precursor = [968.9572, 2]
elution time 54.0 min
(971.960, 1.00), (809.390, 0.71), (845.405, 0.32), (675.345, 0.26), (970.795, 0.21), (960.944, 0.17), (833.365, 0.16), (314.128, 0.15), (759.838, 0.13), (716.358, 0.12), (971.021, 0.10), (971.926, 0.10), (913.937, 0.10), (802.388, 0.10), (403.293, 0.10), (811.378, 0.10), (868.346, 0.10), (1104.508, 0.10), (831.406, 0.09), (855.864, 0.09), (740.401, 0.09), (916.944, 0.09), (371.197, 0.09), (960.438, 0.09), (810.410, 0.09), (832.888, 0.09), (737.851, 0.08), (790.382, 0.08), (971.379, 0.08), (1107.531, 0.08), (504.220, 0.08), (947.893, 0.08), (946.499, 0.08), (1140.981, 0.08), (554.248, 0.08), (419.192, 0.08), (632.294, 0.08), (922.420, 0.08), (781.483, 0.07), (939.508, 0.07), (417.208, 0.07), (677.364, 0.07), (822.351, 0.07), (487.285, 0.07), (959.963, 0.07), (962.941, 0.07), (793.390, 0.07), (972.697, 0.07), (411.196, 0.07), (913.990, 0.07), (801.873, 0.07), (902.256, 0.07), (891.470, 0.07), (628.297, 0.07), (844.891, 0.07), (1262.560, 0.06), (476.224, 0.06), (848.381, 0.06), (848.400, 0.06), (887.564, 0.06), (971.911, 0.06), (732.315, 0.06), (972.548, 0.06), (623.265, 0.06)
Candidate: TFAPNTSLN[Deamidated]SLDPIC[Carbamidomethyl]SAK
Assignment confidence: 50%
Competing matches: TFAPN[Deamidated]TSLNSLDPIC[Carbamidomethyl]SAK (prob. 15%)
Neutral mass: 1935.900 Da
What each peak is (best match): 675.345 -> y6; 790.382 -> y7; 809.390 -> y15++; 844.891 -> y16++; 417.208 -> b4; 632.294 -> b6; 1262.560 -> b12; 959.963 -> prec-H2O++; 960.438 -> prec-NH3++; 960.944 -> prec-NH3++ isotope

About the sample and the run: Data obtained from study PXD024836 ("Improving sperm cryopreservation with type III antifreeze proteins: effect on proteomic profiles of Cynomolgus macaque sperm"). Conditions of this sample: organism: Macaca fascicularis; material: sperm. The sample was digested using trypsin. Instrument: timsTOF Pro.